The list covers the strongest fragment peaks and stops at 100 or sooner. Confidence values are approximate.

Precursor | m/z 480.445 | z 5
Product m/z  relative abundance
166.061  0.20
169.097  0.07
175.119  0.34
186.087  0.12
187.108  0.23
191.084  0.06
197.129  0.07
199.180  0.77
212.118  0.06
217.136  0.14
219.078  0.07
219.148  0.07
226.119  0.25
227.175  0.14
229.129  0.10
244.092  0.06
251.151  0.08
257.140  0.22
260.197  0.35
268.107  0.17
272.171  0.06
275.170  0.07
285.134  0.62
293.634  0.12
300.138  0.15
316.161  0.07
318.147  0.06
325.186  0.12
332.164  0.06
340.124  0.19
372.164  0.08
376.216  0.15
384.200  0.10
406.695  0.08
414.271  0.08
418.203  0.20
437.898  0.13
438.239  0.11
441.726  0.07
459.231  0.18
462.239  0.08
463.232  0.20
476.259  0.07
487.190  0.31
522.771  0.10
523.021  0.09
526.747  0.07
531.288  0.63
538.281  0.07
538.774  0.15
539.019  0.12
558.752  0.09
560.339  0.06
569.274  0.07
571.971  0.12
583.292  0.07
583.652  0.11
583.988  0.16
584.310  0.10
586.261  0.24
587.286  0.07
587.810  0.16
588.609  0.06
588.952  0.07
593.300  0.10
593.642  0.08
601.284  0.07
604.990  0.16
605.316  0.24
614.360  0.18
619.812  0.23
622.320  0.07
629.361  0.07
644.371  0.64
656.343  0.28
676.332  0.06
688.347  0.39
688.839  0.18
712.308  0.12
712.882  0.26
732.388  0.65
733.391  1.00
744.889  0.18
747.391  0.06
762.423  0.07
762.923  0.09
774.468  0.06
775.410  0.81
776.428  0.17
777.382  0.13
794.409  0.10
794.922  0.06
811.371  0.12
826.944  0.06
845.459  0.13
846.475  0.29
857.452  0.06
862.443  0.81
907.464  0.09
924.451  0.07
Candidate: VFHSDPQVLHYGRPATGM[Oxidation]EIK
ID confidence: very high, 99%
Competing matches: n/a
Chemical formula: C107H164N30O31S; Cleavages seen: 10 of 20; Protein: Methionine aminopeptidase (map, Q1LNF9); Position in protein: 181-201; Neutral mass: 2397.189 Da
Peak labels: 219.15 a_2 | 260.20 y_2 | 293.63 b_5 2+ | 384.20 b_3 | 459.23 y_12 3+ | 538.28 y_10 2+ | 586.26 b_5 | 587.81 y_11-CH4SO 2+ | 593.30 y_5 | 604.99 y_16 3+ | 619.81 y_11 2+ | 656.34 y_12-CH4SO 2+ | 676.33 y_6-H2O | 688.35 y_12 2+ | 712.88 y_13-CH4SO 2+ | 744.89 y_13 2+ | 762.42 y_14-CH4SO 2+ | 762.92 y_14-CH4SO 2+ isotope | 794.41 y_14 2+ | 811.37 b_7 | 862.44 y_8
Another precursor seems to contribute: VSMLLNER (2+, m/z 481.26): 175.12 y_1 | 187.11 b_2 | 318.15 b_3 | 418.20 y_3 | 531.29 y_4 | 644.37 y_5 | 775.41 y_6

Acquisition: Biological source: Cupriavidus metallidurans CH34. Sample conditions: medium: Tris-buffered mineral salt medium with sodium gluconate. Digest: trypsin. The instrument was Orbitrap Exploris 480, and the fragmentation method was HCD.